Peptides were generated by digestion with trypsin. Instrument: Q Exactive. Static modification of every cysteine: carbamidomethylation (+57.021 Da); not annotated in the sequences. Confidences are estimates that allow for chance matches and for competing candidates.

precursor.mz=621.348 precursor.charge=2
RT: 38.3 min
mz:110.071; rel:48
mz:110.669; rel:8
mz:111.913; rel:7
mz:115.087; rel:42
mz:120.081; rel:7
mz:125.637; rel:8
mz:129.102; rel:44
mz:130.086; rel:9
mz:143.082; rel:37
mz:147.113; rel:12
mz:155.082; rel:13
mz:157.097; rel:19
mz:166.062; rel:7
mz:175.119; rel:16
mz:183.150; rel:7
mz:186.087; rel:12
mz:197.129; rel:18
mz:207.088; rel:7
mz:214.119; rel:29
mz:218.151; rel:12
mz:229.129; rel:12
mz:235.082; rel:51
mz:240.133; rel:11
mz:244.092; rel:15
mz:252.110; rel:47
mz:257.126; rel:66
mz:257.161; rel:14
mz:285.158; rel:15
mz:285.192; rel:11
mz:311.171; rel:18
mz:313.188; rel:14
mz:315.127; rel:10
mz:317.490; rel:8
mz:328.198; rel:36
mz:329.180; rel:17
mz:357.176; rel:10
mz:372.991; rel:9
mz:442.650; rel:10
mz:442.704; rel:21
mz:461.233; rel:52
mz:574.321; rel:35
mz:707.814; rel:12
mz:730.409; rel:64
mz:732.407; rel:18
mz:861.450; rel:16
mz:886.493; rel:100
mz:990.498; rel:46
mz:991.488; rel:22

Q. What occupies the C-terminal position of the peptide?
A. It is lysine (K).

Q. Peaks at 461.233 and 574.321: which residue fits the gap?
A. The spacing of 113.088 matches leucine or isoleucine (L/I), whose residue mass is 113.084.

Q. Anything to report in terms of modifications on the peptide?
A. No, none to report.

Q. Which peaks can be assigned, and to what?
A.
mz,ion
147.113,y(1) +K
218.151,y(2) +A
461.233,y(4) +NE
574.321,y(5) +I
730.409,y(7) +GV
886.493,y(9) +GV
143.082,b(2) +AA
257.126,b(4) +GG
129.102,y(1)-H2O
130.086,y(1)-NH3
329.180,y(3)-H2O
115.087,a(2)
229.129,a(4)
186.087,internal AGG
214.119,internal GGV
285.158,internal AGGV
313.188,internal GVGV
357.176,internal INE

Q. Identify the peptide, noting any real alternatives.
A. AAGGVGVGVINEAK, probability 99%

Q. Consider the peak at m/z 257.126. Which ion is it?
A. The signal at m/z 257.126 is annotated b(4): the first 4 residues (AAGG), charge 1+.